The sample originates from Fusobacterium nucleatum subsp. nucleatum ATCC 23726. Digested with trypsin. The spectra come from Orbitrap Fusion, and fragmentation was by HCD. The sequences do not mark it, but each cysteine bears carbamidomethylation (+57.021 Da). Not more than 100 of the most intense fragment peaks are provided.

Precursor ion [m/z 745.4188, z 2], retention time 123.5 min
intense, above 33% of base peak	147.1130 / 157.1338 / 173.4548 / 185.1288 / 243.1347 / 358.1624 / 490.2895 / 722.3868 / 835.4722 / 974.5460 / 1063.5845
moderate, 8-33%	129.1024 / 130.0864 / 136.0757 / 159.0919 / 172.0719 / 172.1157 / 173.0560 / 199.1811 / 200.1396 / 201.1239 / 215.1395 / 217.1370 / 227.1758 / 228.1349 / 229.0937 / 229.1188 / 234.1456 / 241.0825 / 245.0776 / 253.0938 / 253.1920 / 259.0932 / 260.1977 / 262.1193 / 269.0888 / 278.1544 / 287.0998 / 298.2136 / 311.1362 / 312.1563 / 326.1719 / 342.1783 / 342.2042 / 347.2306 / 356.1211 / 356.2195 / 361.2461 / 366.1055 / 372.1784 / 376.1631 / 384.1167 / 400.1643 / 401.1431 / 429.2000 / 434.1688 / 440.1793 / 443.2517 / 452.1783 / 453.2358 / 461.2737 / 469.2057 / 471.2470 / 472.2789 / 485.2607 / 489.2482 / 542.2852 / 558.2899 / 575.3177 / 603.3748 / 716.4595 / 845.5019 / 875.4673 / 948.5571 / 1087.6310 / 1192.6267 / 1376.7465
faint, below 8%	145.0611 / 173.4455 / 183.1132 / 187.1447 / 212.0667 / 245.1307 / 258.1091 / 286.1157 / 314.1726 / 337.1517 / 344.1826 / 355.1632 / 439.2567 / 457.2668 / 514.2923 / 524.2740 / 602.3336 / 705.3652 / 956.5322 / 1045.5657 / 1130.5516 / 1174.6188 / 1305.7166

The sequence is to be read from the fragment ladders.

The uncharged mass of the precursor at m/z 745.4188 (2+) is 1488.823 Da.

Reading from the C-terminal end, the y series starts at water plus a proton (19.018):
y1 147.1130: +128.0952 = K
y2 234.1456: +87.0326 = S
y3 347.2306: +113.0850 = L/I
y4 461.2737: +114.0431 = N
y5 575.3177: +114.0440 = N
y6 722.3868: +147.0691 = F
y7 835.4722: +113.0854 = L/I
y8 948.5571: +113.0849 = L/I
y9 1063.5845: +115.0274 = D
y10 1192.6267: +129.0422 = E
y11 1305.7166: +113.0899 = L/I
y12 1376.7465: +71.0299 = A
From the last y ion up to MH+: 113.08 = L/I

b series from the N-terminal end, starting value H+ (1.007):
b2 185.1288: +184.1215 = a gap that could be A + L/I
b3 298.2136: +113.0848 = L/I
b5 542.2852: +244.0716 = a gap that could be D + E, or M(+15.99) + P

The spectrum matches IALEDIIFNNLSK, whose calculated mass is 1488.819 Da. Note that the steps do not separate L from I.

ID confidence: high, 99%
Fragment ions:
- 129.1024: y1-H2O+
- 130.0864: y1-NH3+
- 147.1130: y1+
- 157.1338: a2+
- 185.1288: b2+
- 234.1456: y2+
- 298.2136: b3+
- 314.1726: int. ALE
- 342.1783: int. NNL
- 342.2042: int. DII
- 347.2306: y3+
- 358.1624: int. LED
- 376.1631: int. FNN
- 429.2000: int. ALED
- 461.2737: y4+
- 471.2470: int. LEDI
- 489.2482: int. IFNN
- 514.2923: a5+
- 524.2740: b5-H2O+
- 542.2852: b5+
- 558.2899: y5-NH3+
- 575.3177: y5+
- 705.3652: y6-NH3+
- 722.3868: y6+
- 835.4722: y7+
- 948.5571: y8+
- 1045.5657: y9-H2O+
- 1063.5845: y9+
- 1174.6188: y10-H2O+
- 1192.6267: y10+
- 1305.7166: y11+
- 1376.7465: y12+
Likely interfering peptide: DGNNLEELIETLK, charge 2, m/z 744.38; its peaks: b2+ 173.0560, y2+ 260.1977, b3+ 287.0998, y3+ 361.2461, b4+ 401.1431, y4+ 490.2895, y5+ 603.3748, y6+ 716.4595, y7+ 845.5019, y8+ 974.5460, y9+ 1087.6310